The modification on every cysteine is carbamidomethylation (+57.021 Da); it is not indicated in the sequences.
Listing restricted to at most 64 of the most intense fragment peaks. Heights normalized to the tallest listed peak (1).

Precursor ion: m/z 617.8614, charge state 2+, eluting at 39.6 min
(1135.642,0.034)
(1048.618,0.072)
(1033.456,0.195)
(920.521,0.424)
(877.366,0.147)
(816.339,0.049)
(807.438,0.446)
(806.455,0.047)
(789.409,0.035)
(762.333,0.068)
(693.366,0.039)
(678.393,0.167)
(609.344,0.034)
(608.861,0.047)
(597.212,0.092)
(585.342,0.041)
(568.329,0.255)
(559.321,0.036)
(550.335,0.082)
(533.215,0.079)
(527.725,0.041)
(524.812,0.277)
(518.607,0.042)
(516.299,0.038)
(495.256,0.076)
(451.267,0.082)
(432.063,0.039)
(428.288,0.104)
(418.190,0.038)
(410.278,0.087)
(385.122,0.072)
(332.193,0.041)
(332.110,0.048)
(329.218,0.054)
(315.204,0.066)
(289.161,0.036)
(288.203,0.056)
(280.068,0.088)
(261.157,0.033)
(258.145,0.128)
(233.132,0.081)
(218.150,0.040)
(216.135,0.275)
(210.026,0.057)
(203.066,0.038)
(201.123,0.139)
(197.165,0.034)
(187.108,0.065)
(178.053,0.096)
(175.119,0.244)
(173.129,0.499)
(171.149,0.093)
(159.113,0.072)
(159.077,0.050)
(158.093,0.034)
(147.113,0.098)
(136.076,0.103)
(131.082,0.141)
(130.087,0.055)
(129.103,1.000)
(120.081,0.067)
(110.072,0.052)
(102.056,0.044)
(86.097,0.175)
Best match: VSKLEQVYLR, probability 0.99
Chemical formula: C56H95N15O16
Calculated monoisotopic mass: 1233.7081 Da
Error: +0.1 ppm
Intensity explained: 46%
Cleavages seen: 9 of 9
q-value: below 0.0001
Measured neutral mass: 1233.708 Da
Residues whose order the peaks leave open: none
Assignments: 807.44 = y6, 920.52 = y7, 524.81 = y8++, 216.14 = internal SK, 568.33 = y9++, 175.12 = y1, 86.10 = L/I immonium, 678.39 = y5, 428.29 = b4, 136.08 = Y immonium, 410.28 = b4-H2O, 550.34 = y4, 451.27 = y3, 1048.62 = y8, 159.11 = a2, 315.20 = b3, 187.11 = b2, 288.20 = y2, 329.22 = internal SKL, 608.86 = prec-H2O++, 102.06 = E immonium, 516.30 = y8-NH3++, 559.32 = y9-H2O++, 158.09 = y1-NH3, 609.34 = prec-NH3++, 1135.64 = y9

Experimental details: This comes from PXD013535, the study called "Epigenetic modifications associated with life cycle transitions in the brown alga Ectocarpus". The sample was sourced from Ectocarpus siliculosus. Conditions of this sample: strain: Ec32; material: histones from isolated nuclei; extract: acid-extracted histones, SDS-PAGE gel band, protease digest. Cleavage enzyme: trypsin. Measured on Q Exactive HF-X (HCD).